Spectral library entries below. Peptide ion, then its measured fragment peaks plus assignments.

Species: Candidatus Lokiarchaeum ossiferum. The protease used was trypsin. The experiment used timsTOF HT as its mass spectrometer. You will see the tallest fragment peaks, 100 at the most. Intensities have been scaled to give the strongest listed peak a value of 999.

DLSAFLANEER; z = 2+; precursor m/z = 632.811
BEGIN PEAKS
201.1189: 46
229.1109: 47
229.1158: 36 = b2
229.1242: 25
231.1118: 34
235.0977: 26
248.1143: 28
283.1414: 50
298.1348: 176 = b3-H2O
304.1599: 48 = y2
308.1562: 24
316.1484: 93 = b3
341.1764: 24
352.6883: 35
353.2167: 25
366.6847: 31
367.1990: 43
369.1743: 332 = b4-H2O
387.1819: 79
387.1893: 24 = b4
403.1632: 26
418.1962: 35
433.2059: 33 = y3
435.7314: 26
445.7341: 34
447.2246: 52
452.6742: 52
472.2542: 33
480.7366: 26
482.2548: 27
490.7539: 32
495.2079: 26
502.5888: 26
504.2551: 27
506.2628: 70 = a5
513.1896: 24
516.2356: 26
516.2422: 29 = b5-H2O
518.7123: 25
530.2150: 25 = y4-NH3
534.2557: 80 = b5
537.7755: 33
547.2463: 429 = y4
553.7344: 26
564.2883: 39
568.3859: 27
573.7253: 26
575.2991: 28 = y10++
592.2949: 33
593.2961: 52
598.2940: 30
600.3309: 30
608.8972: 27
610.2401: 26
614.3090: 26
617.3395: 90
618.2682: 72
618.2855: 999 = y5
619.0179: 33
622.6049: 25
623.8036: 26 = p-H2O++
624.3088: 36 = p-NH3++
624.8271: 26
625.2437: 41
627.3185: 32
629.3353: 28 = b6-H2O
647.3360: 70 = b6
647.3494: 36
652.2488: 25
681.7604: 33
682.7741: 24
690.3207: 26
699.0588: 26
703.0599: 25
718.3746: 31 = b7
729.4091: 25
731.3695: 991 = y6
733.3500: 27
734.3824: 59
737.3990: 39
739.7037: 27
780.4083: 30
802.3566: 26
806.7180: 24
811.3777: 56
850.7896: 40
878.4177: 115
878.4380: 641 = y7
878.4661: 35
880.4277: 51
902.5132: 35
908.4699: 26
908.4818: 26
909.4684: 77
934.5211: 35
949.4738: 528 = y8
950.4988: 33
1018.5009: 26 = y9-H2O
1036.4795: 46
1036.5104: 562 = y9
END PEAKS
Certainty: 0.99